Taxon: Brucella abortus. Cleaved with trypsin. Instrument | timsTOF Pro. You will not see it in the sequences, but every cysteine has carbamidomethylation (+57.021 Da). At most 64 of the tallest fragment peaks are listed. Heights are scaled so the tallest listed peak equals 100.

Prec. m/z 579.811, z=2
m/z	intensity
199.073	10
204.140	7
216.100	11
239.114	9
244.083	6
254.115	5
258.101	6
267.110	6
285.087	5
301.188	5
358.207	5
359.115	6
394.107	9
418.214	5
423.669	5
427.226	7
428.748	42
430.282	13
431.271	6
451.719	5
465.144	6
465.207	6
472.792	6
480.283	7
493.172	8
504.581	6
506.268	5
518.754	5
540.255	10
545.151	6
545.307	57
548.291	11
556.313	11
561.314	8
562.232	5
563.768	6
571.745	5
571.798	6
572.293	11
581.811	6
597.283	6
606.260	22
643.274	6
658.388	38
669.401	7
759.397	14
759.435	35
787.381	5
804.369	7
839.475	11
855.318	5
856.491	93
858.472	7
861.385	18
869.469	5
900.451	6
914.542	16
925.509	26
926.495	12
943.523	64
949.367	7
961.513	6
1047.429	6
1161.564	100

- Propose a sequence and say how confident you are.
  NTSPTIDAIAR
P(correct): 99%

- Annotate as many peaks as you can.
  b2-NH3	199.073
b2	216.100
y8 2+	428.748
y4	430.282
y5	545.307
b6-NH3	597.283
y6	658.388
y7	759.435
y8-NH3	839.475
y8	856.491
y9-H2O	925.509
y9-NH3	926.495
y9	943.523

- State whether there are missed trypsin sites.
  No missed cleavages.

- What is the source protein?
  Sulfatase (BruAb2_1121, Q576E2), residues 24 to 34.

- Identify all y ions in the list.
  y4, y5, y6, y7, y8 and y9.